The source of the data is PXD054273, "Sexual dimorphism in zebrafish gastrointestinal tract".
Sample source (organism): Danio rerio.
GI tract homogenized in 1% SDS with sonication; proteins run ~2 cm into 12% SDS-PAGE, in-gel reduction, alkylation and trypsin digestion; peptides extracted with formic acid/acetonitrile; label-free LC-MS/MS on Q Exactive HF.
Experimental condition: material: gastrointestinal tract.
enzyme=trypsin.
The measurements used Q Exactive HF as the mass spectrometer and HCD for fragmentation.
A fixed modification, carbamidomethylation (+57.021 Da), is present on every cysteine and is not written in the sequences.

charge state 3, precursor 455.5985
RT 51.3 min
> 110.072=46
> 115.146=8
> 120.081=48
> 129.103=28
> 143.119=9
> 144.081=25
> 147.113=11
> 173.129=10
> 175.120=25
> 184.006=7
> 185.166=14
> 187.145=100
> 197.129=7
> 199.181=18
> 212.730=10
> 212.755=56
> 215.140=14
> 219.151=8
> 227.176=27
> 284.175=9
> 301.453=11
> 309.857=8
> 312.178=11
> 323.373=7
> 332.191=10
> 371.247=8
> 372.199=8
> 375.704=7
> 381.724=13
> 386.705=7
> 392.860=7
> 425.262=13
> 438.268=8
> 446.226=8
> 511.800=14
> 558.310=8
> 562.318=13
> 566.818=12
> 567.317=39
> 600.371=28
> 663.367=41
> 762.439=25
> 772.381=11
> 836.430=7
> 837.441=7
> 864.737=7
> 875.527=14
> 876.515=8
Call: TLQFLVTHLHR - 0.99
PTMs: none
Formula: C63H101N19O15
Matched intensity: 54%
Backbone bonds with an ion: 9 of 10
Observed mass: 1363.774 Da
Residues whose order the peaks leave open: T1-L2
Fragment ions: 187.145 -> a2 | 120.081 -> imm. F | 110.072 -> imm. H | 663.367 -> y5 | 567.317 -> y9-17^2 | 175.120 -> y1 | 762.439 -> y6 | 875.527 -> y7 | 215.140 -> b2 | 511.800 -> y8^2 | 381.724 -> y6^2 | 562.318 -> y4 | 425.262 -> y3 | 566.818 -> y9-18^2 | 312.178 -> y2 | 332.191 -> y5^2 | 438.268 -> y7^2 | 197.129 -> b2-18